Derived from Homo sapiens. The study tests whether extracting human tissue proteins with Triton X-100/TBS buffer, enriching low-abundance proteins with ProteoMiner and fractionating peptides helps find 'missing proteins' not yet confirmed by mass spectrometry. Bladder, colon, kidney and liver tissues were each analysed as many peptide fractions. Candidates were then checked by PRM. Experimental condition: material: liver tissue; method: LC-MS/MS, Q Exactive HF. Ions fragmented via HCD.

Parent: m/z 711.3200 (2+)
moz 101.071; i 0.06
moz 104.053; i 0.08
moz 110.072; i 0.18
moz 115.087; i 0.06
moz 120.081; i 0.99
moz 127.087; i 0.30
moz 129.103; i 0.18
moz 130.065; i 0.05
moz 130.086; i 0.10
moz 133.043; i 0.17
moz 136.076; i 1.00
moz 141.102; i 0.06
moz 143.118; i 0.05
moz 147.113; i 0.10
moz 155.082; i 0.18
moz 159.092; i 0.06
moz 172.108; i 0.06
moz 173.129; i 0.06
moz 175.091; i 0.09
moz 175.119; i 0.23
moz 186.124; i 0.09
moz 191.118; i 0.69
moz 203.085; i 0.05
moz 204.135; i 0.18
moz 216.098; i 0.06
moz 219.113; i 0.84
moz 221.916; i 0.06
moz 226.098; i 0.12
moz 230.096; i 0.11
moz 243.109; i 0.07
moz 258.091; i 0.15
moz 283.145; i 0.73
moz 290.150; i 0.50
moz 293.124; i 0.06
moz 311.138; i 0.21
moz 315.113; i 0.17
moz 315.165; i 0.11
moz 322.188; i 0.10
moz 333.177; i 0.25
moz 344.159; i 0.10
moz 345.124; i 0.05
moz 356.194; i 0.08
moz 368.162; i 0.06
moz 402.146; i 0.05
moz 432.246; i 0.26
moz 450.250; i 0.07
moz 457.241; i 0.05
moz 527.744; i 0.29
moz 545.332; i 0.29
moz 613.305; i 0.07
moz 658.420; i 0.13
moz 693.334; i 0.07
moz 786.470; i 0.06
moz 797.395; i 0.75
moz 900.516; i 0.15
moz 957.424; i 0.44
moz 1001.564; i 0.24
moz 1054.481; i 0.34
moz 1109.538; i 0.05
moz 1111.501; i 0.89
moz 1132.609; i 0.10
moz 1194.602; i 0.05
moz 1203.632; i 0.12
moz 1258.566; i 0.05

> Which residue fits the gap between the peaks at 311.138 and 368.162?
The separation is 57.024, consistent with glycine (G) at residue mass 57.021.

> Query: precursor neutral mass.
The neutral mass is 1420.625 Da, from (m/z − 1.00728) × 2.

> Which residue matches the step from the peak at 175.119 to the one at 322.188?
For a gap of 147.069, the match is phenylalanine (F), with residue mass 147.068.

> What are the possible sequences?
YFGPC[+57.0215]SPYQFR
Assignment confidence: high

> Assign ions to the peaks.
Imm-Y 136.076
Imm-F 120.081
y9+ 1111.501
y6+ 797.395
a2+ 283.145
y7+ 957.424
y8+ 1054.481
int GP-CO 127.087
y8++ 527.744
y1+ 175.119
b2+ 311.138
int GP 155.082
int GPC[+57.0215] 315.113
Imm-C(cam) 133.043
int PC[+57.0215] 258.091
int PC[+57.0215]-CO 230.096
y2+ 322.188
y4+ 613.305
y5-NH3+ 693.334
y3+ 450.250
Imm-Q 101.071
b3+ 368.162
int GPC[+57.0215]S 402.146
y10+ 1258.566
int PC[+57.0215]S 345.124

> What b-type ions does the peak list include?
b2 and b3.